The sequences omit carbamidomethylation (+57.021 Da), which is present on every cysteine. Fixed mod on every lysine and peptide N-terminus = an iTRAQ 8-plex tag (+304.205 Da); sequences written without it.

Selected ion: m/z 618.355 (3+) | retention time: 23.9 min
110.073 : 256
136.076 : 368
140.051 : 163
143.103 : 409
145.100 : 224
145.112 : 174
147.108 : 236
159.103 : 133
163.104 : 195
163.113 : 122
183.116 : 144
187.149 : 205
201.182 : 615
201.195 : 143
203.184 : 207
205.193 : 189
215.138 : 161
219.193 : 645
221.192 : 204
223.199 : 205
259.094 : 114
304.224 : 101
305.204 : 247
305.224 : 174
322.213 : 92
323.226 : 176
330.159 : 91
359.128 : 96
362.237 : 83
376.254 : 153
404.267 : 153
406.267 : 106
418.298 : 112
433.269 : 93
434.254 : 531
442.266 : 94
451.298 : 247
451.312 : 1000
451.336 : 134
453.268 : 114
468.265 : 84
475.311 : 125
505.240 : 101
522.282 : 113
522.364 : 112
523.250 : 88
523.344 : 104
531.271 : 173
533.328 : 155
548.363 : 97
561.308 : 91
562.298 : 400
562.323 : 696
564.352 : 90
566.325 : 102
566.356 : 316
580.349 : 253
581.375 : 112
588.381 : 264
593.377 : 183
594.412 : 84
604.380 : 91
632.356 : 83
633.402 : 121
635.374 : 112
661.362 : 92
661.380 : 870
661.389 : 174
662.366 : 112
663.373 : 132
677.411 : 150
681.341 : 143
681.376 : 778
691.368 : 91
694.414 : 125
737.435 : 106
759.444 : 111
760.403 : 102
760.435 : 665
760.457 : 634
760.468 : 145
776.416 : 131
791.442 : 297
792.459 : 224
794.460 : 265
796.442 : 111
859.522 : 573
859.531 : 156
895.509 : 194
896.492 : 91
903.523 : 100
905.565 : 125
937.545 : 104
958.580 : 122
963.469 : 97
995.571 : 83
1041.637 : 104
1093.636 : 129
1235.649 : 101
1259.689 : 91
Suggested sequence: EQVVVVTIDDK (0.99)
Calculated monoisotopic mass: 1852.0767 Da
Explained intensity: 31%
Bonds covered: 10 of 10
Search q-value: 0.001
Neutral mass: 1852.043 Da
Identified fragments: 406.267 a1, 434.254 b1, 451.312 y1, 562.323 b2, 566.356 y2, 661.380 b3, 663.373 y3-18, 681.376 y3, 760.457 b4, 794.460 y4, 859.522 b5, 895.509 y5, 958.580 b6, 1041.637 b7-18, 1093.636 y7

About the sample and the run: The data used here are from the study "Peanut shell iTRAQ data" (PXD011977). Organism of origin: Arachis hypogaea. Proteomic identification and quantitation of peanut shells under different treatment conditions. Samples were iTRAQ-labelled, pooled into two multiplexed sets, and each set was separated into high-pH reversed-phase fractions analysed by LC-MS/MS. Experimental condition: run type: fraction series; material: shell; extract: high-pH reversed-phase peptide fraction; itraq channels: mixed treatment conditions. Enzyme: trypsin. Acquisition was done on TripleTOF 5600.